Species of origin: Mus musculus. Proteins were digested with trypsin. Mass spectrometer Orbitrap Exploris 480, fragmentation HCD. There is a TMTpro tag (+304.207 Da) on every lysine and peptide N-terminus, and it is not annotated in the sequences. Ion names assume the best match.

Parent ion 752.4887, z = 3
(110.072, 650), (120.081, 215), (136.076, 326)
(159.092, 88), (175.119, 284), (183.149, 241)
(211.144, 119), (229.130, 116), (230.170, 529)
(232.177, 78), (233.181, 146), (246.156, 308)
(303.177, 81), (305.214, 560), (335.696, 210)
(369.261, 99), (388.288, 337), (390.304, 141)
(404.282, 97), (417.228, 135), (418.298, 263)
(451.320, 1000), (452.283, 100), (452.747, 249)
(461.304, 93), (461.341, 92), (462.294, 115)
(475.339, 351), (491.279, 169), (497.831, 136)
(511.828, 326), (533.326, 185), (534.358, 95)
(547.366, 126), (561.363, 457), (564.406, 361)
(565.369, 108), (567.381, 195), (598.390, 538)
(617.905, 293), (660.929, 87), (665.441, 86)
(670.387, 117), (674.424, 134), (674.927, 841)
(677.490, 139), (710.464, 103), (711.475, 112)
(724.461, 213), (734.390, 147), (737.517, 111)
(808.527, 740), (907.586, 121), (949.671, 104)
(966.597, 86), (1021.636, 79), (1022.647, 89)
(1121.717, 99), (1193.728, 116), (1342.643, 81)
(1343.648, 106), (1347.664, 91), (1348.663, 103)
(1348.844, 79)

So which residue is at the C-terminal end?
Lysine, i.e. K.

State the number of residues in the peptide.
12 amino acid residues.

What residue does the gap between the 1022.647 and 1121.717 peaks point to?
They sit 99.070 apart, and that matches valine (V) (residue mass 99.068).

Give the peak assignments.
y1	451.320
b7(2+)	674.927
y4	808.527
whole tag	305.214
y2	598.390
b5(2+)	561.363
b4(2+)	511.828
b6(2+)	617.905
Imm-F	120.081
b8(2+)	724.461
b2	491.279
y5	907.586
b3(2+)	462.294
y3	711.475
b5	1121.717
b4	1022.647
y6	1021.636
b7	1348.844

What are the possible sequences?
GEKVVINVPIFK, 0.90

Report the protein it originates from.
Glutamate--cysteine ligase catalytic subunit (Gclc, P97494), residues 198 to 209.

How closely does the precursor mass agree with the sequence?
Theory gives m/z 752.4818; the error is then +9.2 ppm.

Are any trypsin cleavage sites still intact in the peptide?
Yes, 1: after K3.